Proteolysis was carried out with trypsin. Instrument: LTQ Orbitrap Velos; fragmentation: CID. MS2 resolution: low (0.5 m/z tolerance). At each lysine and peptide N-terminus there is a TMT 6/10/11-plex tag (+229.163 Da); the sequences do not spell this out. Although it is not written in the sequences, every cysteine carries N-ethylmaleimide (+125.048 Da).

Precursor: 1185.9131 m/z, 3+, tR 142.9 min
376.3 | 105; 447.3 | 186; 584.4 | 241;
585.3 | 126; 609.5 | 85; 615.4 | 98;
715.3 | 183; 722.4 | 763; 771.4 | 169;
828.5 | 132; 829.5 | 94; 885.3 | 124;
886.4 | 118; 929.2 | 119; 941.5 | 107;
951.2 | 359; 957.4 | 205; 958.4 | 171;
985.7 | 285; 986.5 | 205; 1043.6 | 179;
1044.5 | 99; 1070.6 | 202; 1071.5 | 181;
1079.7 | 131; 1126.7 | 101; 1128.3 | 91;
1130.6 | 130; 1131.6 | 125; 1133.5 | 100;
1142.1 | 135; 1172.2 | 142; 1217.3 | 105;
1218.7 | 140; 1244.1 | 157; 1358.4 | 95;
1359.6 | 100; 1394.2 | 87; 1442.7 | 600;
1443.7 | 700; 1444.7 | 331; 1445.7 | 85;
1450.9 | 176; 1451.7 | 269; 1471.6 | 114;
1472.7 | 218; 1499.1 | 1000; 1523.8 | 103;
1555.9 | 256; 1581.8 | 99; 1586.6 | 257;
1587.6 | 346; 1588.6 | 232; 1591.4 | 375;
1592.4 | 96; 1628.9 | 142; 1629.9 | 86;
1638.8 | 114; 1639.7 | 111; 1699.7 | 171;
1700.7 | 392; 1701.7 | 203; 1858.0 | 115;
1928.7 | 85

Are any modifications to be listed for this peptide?
No modification to report.

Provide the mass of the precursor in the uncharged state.
3554.717 Da. Working: subtract the proton mass 1.00728 from the m/z, then multiply by 3.

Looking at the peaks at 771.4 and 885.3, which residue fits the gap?
A residue mass of 114.0, that of asparagine (N), matches the observed gap of 113.9.

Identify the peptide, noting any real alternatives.
ACIENGTSCIDICGEPQFLELMHAK, probability 99%

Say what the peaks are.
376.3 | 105 y(1); 447.3 | 186 y(2); 584.4 | 241 y(3);
585.3 | 126 n/a; 609.5 | 85 y(8)^2; 615.4 | 98 n/a;
715.3 | 183 y(4); 722.4 | 763 y(10)^2; 771.4 | 169 b(4);
828.5 | 132 y(5); 829.5 | 94 n/a; 885.3 | 124 b(5);
886.4 | 118 n/a; 929.2 | 119 y(13)^2 or y(21)^3; 941.5 | 107 n/a;
951.2 | 359 n/a; 957.4 | 205 y(6); 958.4 | 171 n/a;
985.7 | 285 y(14)^2; 986.5 | 205 n/a; 1043.6 | 179 n/a;
1044.5 | 99 n/a; 1070.6 | 202 y(7); 1071.5 | 181 n/a;
1079.7 | 131 n/a; 1126.7 | 101 n/a; 1128.3 | 91 n/a;
1130.6 | 130 b(8); 1131.6 | 125 n/a; 1133.5 | 100 n/a;
1142.1 | 135 n/a; 1172.2 | 142 n/a; 1217.3 | 105 n/a;
1218.7 | 140 n/a; 1244.1 | 157 n/a; 1358.4 | 95 b(9);
1359.6 | 100 n/a; 1394.2 | 87 n/a; 1442.7 | 600 y(10);
1443.7 | 700 a(10); 1444.7 | 331 n/a; 1445.7 | 85 n/a;
1450.9 | 176 n/a; 1451.7 | 269 n/a; 1471.6 | 114 b(10);
1472.7 | 218 n/a; 1499.1 | 1000 n/a; 1523.8 | 103 n/a;
1555.9 | 256 n/a; 1581.8 | 99 b(24)-18^2; 1586.6 | 257 b(11);
1587.6 | 346 n/a; 1588.6 | 232 n/a; 1591.4 | 375 n/a;
1592.4 | 96 n/a; 1628.9 | 142 y(12); 1629.9 | 86 y(12) iso1;
1638.8 | 114 n/a; 1639.7 | 111 n/a; 1699.7 | 171 b(12);
1700.7 | 392 n/a; 1701.7 | 203 n/a; 1858.0 | 115 n/a;
1928.7 | 85 n/a

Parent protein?
Saccharopine dehydrogenase-like oxidoreductase (Sccpdh, Q8R127), residues 112 to 136.